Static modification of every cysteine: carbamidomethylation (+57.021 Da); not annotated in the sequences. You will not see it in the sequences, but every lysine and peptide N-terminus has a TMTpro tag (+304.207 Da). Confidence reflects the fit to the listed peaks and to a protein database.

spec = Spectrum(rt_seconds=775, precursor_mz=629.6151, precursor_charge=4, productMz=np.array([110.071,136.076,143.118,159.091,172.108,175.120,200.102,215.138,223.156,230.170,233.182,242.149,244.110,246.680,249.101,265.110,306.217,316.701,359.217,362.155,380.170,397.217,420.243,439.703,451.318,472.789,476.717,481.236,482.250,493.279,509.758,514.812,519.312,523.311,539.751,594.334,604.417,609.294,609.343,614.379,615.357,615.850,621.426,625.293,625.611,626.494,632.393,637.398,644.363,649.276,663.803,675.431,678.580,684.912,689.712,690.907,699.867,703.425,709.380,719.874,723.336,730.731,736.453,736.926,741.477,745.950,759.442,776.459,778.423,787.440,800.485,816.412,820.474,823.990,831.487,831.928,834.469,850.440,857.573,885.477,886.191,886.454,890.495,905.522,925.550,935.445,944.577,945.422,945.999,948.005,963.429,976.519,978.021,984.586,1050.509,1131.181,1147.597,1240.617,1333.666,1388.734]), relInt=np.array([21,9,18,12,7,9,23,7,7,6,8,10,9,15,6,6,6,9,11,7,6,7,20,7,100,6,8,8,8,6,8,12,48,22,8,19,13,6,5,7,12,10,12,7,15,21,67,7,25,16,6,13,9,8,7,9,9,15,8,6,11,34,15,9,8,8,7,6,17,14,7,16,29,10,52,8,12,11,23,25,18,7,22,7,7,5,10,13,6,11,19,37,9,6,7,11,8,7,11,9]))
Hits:
1) DVLAQITELHQNLDGLK (near certain)
PTMs: only the fixed ones
Formula: C99[13C]14H189N25[15N]4O34
Share of listed intensity explained: 34%
Backbone bonds with an ion: 10 of 16
Protein match: Laminin subunit alpha-2 (LAMA2, P24043)
Protein positions: 2050-2066
Taxon: Homo sapiens
Residues whose order the peaks leave open: T7-L13
Fragment assignments:
- imm(H), 110.071
- b1, 420.243
- y1, 451.318
- int(TELH), 481.236
- b2, 519.312
- b3-H2O, 614.379
- y3, 621.426
- b3, 632.393
- a4, 675.431
- b4, 703.425
- y4, 736.453
- b5, 831.487
- y12-NH3++, 834.469
- b13++, 890.495
- b6, 944.577
- b14++, 948.005
- b15++, 976.519

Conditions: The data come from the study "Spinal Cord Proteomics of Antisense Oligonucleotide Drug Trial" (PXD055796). The sample derives from Homo sapiens. Sample details: run type: fraction series; material: spinal cord tissue; extract: high-pH reversed-phase peptide fraction; fraction: 06. Digestion of the proteins employed trypsin. Setup: Orbitrap Astral, HCD.